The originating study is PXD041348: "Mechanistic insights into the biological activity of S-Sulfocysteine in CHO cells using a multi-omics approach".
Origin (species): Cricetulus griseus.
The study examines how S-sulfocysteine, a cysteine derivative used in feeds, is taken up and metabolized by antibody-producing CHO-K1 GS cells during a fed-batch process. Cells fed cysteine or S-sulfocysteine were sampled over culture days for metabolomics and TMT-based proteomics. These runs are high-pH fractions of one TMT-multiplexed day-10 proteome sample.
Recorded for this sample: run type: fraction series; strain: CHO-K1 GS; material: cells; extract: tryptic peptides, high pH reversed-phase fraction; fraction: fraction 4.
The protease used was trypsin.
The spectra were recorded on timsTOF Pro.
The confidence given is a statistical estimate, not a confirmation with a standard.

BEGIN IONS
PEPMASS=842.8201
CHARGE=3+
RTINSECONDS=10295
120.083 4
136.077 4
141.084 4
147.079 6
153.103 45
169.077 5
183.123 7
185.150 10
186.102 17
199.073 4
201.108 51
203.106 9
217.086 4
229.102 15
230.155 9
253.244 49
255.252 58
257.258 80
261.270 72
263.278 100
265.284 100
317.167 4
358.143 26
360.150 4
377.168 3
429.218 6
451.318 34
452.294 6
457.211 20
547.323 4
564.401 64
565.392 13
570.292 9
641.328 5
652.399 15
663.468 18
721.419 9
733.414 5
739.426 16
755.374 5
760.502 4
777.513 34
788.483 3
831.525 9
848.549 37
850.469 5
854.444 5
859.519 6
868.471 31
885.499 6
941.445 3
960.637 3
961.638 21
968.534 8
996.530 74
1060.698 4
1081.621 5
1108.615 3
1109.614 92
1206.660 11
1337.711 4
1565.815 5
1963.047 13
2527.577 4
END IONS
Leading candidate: [TMTpro]-FISSEQIPMEVIANVIK[TMTpro], almost certain
Modified residues: a TMTpro tag on the N-terminus and a TMTpro tag on K17; Monoisotopic mass: 2525.4424 Da; Precursor error: -1.6 ppm; Intensity explained: 44%; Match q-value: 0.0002; Species: Cricetulus griseus; Observed mass: 2525.438 Da
Labelled peaks:
imm. F: 120.08
internal PME: 358.14
y1: 451.32
internal PMEV: 457.21
y2: 564.40
internal PMEVI: 570.29
internal PMEVIA: 641.33
b3: 652.40
y3: 663.47
b4-H2O: 721.42
b4: 739.43
y4: 777.51
y5-NH3: 831.53
y5: 848.55
b5-H2O: 850.47
b5: 868.47
y13-H2O 2+: 885.50
y6: 961.64
a6: 968.53
b6: 996.53
y7: 1060.70
a7: 1081.62
b7: 1109.61
b8: 1206.66
b9: 1337.71
b11: 1565.82
b15: 1963.05